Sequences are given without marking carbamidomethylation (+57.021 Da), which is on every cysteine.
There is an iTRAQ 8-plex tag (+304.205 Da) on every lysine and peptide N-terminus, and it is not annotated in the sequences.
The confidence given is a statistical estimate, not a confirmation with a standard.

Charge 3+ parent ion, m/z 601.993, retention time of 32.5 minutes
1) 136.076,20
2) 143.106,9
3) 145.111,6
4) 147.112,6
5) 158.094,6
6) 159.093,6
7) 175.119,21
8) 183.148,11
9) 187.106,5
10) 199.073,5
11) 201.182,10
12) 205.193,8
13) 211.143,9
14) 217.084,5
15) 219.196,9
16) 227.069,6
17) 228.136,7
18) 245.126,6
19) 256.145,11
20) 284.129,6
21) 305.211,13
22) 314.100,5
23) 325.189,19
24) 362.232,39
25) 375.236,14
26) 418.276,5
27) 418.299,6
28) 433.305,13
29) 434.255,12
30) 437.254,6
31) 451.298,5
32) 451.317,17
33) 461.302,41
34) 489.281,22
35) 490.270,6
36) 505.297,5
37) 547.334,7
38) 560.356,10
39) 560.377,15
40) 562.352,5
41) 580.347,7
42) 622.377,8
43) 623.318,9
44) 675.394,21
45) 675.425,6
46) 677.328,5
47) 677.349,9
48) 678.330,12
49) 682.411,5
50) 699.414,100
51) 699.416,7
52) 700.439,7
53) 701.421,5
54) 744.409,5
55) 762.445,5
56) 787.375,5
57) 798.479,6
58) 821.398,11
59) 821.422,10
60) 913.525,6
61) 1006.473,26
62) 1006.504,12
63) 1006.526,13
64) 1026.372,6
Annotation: {"158.094": "y1-NH3", "175.119": "y1", "245.126": "y2-NH3", "305.211": "whole tag", "325.189": "internal PLN", "362.232": "b1", "375.236": "y3", "433.305": "a2", "461.302": "b2", "489.281": "y4", "560.377": "b3", "675.394": "b4", "699.416": "y6", "744.409": "b5-H2O", "762.445": "b5", "798.479": "y7", "913.525": "y8", "1006.504": "b7"}
Sequence: GVVDSEDVPLNLSR
ID confidence: confident, 99%
Other candidates: n/a
Formula: C70[13C]7H130N21[15N]O27
Calculated mass: 1802.9681 Da
Explained intensity: 36%
Protein's organism: Felis catus
Neutral mass: 1802.957 Da
Residues the ladder does not order: P9-L10, L12-S13

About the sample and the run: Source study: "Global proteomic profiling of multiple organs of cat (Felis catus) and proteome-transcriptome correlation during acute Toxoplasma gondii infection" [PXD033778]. The sample under study is from Felis catus. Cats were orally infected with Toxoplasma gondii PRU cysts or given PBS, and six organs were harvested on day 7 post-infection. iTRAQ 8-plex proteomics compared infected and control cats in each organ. The sample: time: 7 days post-infection. Proteins were digested with trypsin. Acquisition was done on TripleTOF 5600.